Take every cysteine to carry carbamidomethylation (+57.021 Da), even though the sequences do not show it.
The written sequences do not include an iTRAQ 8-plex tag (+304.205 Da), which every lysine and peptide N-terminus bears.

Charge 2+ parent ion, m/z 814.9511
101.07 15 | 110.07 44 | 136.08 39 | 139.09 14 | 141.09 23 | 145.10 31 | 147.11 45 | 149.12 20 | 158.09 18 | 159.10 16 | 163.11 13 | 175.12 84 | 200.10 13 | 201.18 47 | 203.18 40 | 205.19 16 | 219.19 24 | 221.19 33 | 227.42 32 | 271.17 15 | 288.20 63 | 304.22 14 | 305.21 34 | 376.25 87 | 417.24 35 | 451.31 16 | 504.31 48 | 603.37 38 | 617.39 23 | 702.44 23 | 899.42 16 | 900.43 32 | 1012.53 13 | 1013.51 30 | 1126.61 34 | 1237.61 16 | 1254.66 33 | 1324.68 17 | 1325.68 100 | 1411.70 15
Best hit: AQLIGFYDEIR
ID confidence: 99%
Alternatives: none
Modifications: only the fixed ones; Calculated mass: 1627.8877 Da; Mass error: -0.0 ppm; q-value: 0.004; Observed mass: 1627.888 Da
Peak identities: y1 +R = 175.12 | y2 +I = 288.20 | y3 +E = 417.24 | y7 = 899.42 | y8 +I = 1012.53 | b1 +A = 376.25 | b2 +Q = 504.31 | b3 +L = 617.39 | y1-NH3 = 158.09 | y2-NH3 = 271.17 | b9-NH3 = 1324.68 | imm(Q) = 101.07 | imm(Y) = 136.08 | cleaved tag = 305.21

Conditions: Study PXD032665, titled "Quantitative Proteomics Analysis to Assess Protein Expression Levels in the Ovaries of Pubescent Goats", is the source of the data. The sample was taken from Capra hircus. Sample details: strain: Anhui white goat; material: ovary; itraq mix: prepubertal and pubertal ovaries. For digestion, trypsin was used. Run on Q Exactive HF.